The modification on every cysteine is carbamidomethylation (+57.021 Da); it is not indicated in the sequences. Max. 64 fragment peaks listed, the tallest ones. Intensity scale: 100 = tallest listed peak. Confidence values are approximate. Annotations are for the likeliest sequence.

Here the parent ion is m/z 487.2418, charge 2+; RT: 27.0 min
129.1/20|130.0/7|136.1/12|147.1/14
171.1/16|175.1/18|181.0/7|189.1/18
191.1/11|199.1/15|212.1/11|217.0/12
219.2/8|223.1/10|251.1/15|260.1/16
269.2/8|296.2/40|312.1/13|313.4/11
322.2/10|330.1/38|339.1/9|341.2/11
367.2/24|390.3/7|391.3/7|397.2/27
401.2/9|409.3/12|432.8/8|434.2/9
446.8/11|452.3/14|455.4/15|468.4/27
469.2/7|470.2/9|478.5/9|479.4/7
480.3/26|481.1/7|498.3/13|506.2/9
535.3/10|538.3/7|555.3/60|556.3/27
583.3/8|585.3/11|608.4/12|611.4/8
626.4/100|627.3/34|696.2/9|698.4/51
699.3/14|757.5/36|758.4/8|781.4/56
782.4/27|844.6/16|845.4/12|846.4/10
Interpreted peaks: 147.1 y(1), 260.1 y(2), 397.2 y(3), 468.4 y(4), 555.3 y(5), 626.4 y(6), 757.5 y(7), 844.6 y(8), 217.0 b(2), 506.2 b(5), 129.1 y(1)-H2O, 538.3 y(5)-NH3, 199.1 b(2)-H2O, 330.1 b(3)-H2O, 401.2 b(4)-H2O, 696.2 b(7)-H2O, 189.1 a(2), 478.5 precursor-H2O²⁺, 469.2 y(4) isotope, 556.3 y(5) isotope, 627.3 y(6) isotope, 758.4 y(7) isotope
Call: ESMASAHIK (0.99)
Bond coverage: 8 of 8
Order taken from the database: none

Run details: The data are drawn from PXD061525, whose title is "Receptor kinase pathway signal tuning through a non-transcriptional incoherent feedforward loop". This sample is of Arabidopsis thaliana origin. Sample details: treatment: CLE45 peptide; material: roots; dose: 20 nM; time: 3 h treatment; extract: anti-GFP immunoprecipitate, gel lane 15-250 kDa. Enzyme used for proteolysis: trypsin. Instrument used: Orbitrap Fusion. Fragment masses are of low resolution, good to about 0.5 m/z.